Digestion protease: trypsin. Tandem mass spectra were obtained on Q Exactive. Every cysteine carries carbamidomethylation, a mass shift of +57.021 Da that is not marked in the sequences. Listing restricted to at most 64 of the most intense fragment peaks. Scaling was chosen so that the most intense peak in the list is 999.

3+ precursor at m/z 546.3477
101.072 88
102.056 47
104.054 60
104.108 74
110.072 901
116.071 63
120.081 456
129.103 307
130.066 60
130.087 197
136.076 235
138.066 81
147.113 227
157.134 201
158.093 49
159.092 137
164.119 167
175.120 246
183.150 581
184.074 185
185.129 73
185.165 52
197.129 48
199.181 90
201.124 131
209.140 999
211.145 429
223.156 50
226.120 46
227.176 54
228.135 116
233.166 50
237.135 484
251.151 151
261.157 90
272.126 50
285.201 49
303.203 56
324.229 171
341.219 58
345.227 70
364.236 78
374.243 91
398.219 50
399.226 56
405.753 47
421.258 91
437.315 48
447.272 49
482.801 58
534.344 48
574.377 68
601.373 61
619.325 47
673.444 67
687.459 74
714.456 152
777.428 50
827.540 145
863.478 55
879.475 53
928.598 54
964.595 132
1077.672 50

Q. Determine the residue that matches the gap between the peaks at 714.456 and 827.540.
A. Delta = 113.084; match: leucine or isoleucine (L/I) (residue mass 113.084).

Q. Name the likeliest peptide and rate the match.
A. HVPIILHLLQVAGVK - 99%

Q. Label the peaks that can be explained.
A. 101.072 immonium Q, 110.072 immonium H, 129.103 y1-H2O, 130.087 y1-NH3, 147.113 y1, 209.140 a2, 228.135 int. VAG, 237.135 b2, 303.203 y3, 324.229 int. PII, 341.219 int. LQV, 364.236 int. ILH, 374.243 y4, 405.753 b7++, 437.315 int. PIIL, 447.272 b4, 482.801 y9++, 601.373 y6, 673.444 b6, 687.459 int. PIILHL, 714.456 y7, 827.540 y8, 964.595 y9, 1077.672 y10

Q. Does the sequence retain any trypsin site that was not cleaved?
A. There are none.